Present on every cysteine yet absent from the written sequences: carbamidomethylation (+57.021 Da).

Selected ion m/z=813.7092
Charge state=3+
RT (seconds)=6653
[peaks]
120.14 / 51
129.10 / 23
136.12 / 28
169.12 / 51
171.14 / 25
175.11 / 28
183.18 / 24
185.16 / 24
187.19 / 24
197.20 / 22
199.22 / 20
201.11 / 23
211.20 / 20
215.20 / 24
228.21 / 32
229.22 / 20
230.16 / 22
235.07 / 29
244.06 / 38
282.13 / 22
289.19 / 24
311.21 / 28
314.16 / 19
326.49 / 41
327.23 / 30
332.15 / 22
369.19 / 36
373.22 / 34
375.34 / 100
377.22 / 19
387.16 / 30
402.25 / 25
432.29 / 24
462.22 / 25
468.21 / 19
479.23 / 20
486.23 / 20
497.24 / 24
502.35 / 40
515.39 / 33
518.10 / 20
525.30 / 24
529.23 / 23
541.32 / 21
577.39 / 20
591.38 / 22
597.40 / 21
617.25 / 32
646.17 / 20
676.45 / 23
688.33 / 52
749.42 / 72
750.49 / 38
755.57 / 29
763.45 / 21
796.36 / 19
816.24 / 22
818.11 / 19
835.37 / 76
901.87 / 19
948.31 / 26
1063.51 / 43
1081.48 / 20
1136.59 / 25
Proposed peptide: EEQVCGLFNDAIDLFADEPTR - 0.99
PTMs: only the fixed ones | Explained intensity: 26% | Cleavages seen: 11 of 20 | Precursor neutral mass: 2438.106 Da | Residues the ladder does not order: E1-Q3, G6-L7, F8-I12, D13-L14, P19-T20
Peak annotations:
* 120.14 = imm(F)
* 175.11 = y1
* 187.19 = y3^2
* 373.22 = y3
* 387.16 = b3
* 468.21 = b4-H2O
* 486.23 = b4
* 502.35 = y4
* 617.25 = y5
* 646.17 = b5
* 688.33 = y6
* 816.24 = b7
* 835.37 = y7
* 1063.51 = y9

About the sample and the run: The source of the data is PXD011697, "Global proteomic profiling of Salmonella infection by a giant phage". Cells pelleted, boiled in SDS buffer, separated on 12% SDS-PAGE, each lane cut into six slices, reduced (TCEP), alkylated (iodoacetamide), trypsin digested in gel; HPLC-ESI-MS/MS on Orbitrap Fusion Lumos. Conditions of this sample: organism: Salmonella enterica serovar Typhimurium; material: cells; medium: M9CA medium with glucose. The digesting enzyme was trypsin. Spectra from Orbitrap Fusion Lumos. Fragment masses are of low resolution, good to about 0.5 m/z.